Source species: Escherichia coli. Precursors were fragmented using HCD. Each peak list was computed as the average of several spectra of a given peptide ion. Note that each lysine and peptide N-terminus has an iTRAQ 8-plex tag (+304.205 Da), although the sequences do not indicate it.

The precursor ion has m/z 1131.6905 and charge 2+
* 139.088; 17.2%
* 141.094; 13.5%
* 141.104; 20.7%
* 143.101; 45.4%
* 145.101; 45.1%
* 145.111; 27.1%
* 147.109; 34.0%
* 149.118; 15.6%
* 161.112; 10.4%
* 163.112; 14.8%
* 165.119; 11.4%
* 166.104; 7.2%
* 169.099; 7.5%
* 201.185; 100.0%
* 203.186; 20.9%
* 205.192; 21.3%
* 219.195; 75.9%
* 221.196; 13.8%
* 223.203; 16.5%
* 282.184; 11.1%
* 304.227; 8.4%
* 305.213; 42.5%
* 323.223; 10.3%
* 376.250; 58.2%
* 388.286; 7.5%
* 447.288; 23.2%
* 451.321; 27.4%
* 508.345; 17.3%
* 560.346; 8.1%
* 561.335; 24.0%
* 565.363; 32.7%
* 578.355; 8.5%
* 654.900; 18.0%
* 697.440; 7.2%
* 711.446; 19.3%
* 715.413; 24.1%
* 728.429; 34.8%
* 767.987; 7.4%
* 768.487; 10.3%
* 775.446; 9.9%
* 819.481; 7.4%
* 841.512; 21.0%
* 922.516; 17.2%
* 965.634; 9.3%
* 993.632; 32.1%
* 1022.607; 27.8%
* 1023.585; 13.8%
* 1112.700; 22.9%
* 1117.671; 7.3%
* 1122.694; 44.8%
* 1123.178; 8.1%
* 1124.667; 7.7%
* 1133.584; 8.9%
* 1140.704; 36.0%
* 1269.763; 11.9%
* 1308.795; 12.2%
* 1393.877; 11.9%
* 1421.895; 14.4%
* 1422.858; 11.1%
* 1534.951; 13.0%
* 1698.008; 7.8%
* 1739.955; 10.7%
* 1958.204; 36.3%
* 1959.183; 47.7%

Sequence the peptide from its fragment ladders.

Precursor record: m/z 1131.6905 | charge 2+ | neutral mass 2261.366 Da.

Start at 19.018 (water plus a proton) and follow the y series from the C-terminus:
y1 451.321: +432.303 = K(+304.21)
y2 508.345: +57.024 = G
y3 565.363: +57.018 = G
y4 728.429: +163.066 = Y
y5 841.512: +113.083 = L/I
y ion 1122.694: +281.182 = a gap, left open
y ion 1269.763: +147.069 = F
Subtract the last y ion from the whole peptide (MH+): 992.61 = a gap, left open

b-ion series, N-terminus onward, starting at 1.007 (a proton):
b1 376.250: +375.243 = A with the terminal +304.21
b2 447.288: +71.038 = A
b3 561.335: +114.047 = N
b4 993.632: +432.297 = K(+304.21)
b5 1140.704: +147.072 = F
b7 1308.795: +168.091 = a gap (could be A + P, in either order)
b8 1421.895: +113.100 = L/I

Combined: AANKF(168.091 Da)LLYGGK. These steps give only the mass of each gap. L is written for L/I.

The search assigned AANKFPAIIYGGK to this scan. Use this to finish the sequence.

168.091 Da is PA, whose residues add up to 168.090.
Total: 2261.366 Da calculated, 2261.366 Da from the precursor.

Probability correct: 0.99
Fragment ions: 282.184 = int PAI, 305.213 = cleaved tag, 376.250 = b1, 447.288 = b2, 451.321 = y1, 508.345 = y2, 561.335 = b3, 565.363 = y3, 654.900 = b7^2, 711.446 = b8^2, 728.429 = y4, 767.987 = b9^2, 768.487 = b9^2 13C, 841.512 = y5, 965.634 = a4, 993.632 = b4, 1112.700 = a5, 1122.694 = y8, 1123.178 = parent-NH3^2, 1140.704 = b5, 1269.763 = y9, 1308.795 = b7, 1393.877 = a8, 1421.895 = b8, 1534.951 = b9, 1698.008 = b10